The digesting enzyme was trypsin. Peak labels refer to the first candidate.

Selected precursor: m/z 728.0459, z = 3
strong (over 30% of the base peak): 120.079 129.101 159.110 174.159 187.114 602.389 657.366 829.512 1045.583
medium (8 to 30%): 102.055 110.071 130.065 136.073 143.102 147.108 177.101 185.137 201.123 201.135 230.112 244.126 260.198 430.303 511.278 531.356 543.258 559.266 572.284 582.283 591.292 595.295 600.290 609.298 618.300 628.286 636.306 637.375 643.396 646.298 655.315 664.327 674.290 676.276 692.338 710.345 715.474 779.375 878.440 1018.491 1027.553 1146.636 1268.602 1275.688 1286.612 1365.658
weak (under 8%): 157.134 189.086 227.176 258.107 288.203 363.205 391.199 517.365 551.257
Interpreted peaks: 159.11 -> a2, 120.08 -> immonium F, 129.10 -> y1-H2O, 602.39 -> y6, 1045.58 -> y10, 829.51 -> y8, 1146.64 -> y11, 230.11 -> internal ATG, 531.36 -> y5, 244.13 -> b3, 102.06 -> immonium E, 260.20 -> y2, 715.47 -> y7, 1275.69 -> y12, 430.30 -> y4, 1018.49 -> b10-H2O, 363.21 -> a4, 391.20 -> b4
Ranking:
  SVGFSTLSQETSENLATGILK, 99%
Modified residues: none; Molecular formula: C94H156N24O35; Calculated mass: 2181.1165 Da; Bond coverage: 11 of 20; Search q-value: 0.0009; Neutral mass: 2181.116 Da; Cleavage: one end was not made by the enzyme